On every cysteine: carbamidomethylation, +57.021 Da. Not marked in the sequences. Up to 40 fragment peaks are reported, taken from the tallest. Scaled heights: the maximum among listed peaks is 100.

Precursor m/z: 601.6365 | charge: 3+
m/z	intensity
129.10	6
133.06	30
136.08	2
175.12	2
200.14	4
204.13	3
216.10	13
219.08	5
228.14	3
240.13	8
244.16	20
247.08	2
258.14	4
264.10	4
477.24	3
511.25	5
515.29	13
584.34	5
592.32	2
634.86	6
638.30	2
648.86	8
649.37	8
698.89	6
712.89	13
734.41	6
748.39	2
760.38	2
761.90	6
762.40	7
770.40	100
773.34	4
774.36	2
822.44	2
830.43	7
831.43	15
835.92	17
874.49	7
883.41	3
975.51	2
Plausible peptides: {"RPTNYQLRPGLQDMN": "99%"}
Mods: none | Molecular formula: C76H123N25O24S | Monoisotopic mass: 1801.8894 Da | Error: -0.9 ppm | Intensity explained: 64% | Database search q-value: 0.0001 | From protein: Pentatricopeptide repeat-containing protein 2, mitochondrial (NEZAVI_LOCUS4464, A0A9P0H1H4) | Protein's organism: Nezara viridula | Observed mass: 1801.888 Da
Identified fragments: y1 = 133.06 | y2 = 264.10 | b6 = 760.38 | b8²⁺ = 515.29 | b10²⁺ = 592.32 | b11²⁺ = 648.86 | b12²⁺ = 712.89 | b13²⁺ = 770.40 | b14²⁺ = 835.92 | y2-NH3 = 247.08 | b13-NH3²⁺ = 761.90 | int(TN) = 216.10 | int(PGLQD) = 511.25 | immonium Y = 136.08 | b11²⁺ 13C = 649.37 | b13-NH3²⁺ 13C = 762.40

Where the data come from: Origin (species): Nezara viridula. The sample: material: salivary glands; sex and stage: mature female; extract: soluble protein extract, trypsin digest. Protein digestion was performed with trypsin. Measurements were performed with Q Exactive Plus as the instrument.